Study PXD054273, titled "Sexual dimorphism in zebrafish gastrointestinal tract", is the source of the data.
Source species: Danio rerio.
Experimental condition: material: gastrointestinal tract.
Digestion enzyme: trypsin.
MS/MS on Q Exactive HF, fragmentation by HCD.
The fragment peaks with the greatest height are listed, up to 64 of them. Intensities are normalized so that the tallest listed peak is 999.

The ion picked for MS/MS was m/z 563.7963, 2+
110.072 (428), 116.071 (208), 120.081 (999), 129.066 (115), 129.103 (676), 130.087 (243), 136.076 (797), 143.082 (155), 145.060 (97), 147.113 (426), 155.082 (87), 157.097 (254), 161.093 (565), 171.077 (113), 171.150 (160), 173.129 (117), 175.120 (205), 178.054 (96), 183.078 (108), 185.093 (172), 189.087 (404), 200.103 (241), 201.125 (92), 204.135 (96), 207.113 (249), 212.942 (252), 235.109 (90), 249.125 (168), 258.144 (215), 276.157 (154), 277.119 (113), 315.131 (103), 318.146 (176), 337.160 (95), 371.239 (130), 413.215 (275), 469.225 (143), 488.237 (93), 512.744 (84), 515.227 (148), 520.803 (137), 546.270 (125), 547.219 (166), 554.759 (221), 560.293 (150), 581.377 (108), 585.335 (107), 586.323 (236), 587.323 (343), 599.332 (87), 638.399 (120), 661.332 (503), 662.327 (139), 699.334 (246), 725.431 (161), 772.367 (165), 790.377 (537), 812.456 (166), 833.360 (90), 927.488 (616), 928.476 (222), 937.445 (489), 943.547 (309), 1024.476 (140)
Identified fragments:
  175.120 y1
  183.078 b2-NH3
  200.103 b2
  315.131 b3
  371.239 y3
  581.377 y5
  638.399 y6
  725.431 y7
  812.456 y8
  927.488 y9
Potential peptides:
#1 AQDSSGPLPVR - 90%
Mods: none
Molecular formula: C47H79N15O17
Monoisotopic mass: 1125.5778 Da
Bond coverage: 7 of 10
From protein: Rab3 GTPase-activating protein non-catalytic subunit isoform X1 (rab3gap2, A0A8M6YTS4)
Residues: 689-699
Measured neutral mass: 1125.578 Da
Termini: one end was not made by the enzyme